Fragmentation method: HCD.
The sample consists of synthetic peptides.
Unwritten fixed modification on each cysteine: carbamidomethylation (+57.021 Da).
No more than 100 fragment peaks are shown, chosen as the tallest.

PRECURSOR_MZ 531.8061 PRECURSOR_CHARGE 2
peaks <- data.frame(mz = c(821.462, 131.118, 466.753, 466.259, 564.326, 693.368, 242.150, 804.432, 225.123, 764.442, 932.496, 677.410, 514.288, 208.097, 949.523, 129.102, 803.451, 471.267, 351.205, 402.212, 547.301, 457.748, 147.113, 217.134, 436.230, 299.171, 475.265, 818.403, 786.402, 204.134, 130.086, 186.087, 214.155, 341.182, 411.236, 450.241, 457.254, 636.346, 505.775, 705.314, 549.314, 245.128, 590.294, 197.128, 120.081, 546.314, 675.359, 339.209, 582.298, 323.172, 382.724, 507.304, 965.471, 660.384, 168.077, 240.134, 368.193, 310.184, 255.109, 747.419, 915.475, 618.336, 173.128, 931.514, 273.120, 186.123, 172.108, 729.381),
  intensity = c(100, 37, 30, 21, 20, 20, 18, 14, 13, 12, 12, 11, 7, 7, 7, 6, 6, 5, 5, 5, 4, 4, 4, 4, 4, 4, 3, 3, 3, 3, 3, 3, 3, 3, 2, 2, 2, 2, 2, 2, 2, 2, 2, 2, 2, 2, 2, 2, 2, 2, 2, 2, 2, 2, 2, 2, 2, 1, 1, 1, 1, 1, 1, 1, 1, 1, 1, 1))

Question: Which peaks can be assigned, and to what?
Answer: y1 +K = 147.113 | y2 +G = 204.134 | y3 +F = 351.205 | y4 +R = 507.304 | y5 +G = 564.326 | y6 +L = 677.410 | y6++ = 339.209 | y7 +S = 764.442 | y7++ = 382.724 | y8 +G = 821.462 | y8++ = 411.236 | y9 +Q = 949.523 | y9++ = 475.265 | b2 +LQ = 242.150 | b3 +G = 299.171 | y1-H2O = 129.102 | y1-NH3 = 130.086 | y2-H2O = 186.123 | y5-NH3 = 547.301 | y6-NH3 = 660.384 | y7-NH3 = 747.419 | y8-H2O = 803.451 | y8-NH3 = 804.432 | y9-H2O = 931.514 | y9-NH3 = 932.496 | y9-H2O++ = 466.259 | y9-NH3++ = 466.753 | b2-NH3 = 225.123 | b4-H2O = 368.193 | b9-NH3++ = 450.241 | a2 = 214.155 | internal QG = 186.087 | internal QGS-H2O = 255.109 | internal QGS = 273.120 | immonium F = 120.081

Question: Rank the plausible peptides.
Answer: LQGSLGRFGK
Confidence in the match: near certain

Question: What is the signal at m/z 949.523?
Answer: The peak at m/z 949.523 comes from y9, that is, the last 9 residues (QGSLGRFGK), charge 1+.

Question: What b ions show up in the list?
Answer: b2 and b3.

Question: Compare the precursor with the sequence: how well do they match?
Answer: Calculated m/z: 531.8064; error: -0.5 ppm.

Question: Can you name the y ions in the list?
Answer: y1, y2, y3, y4, y5, y6, y7, y8 and y9.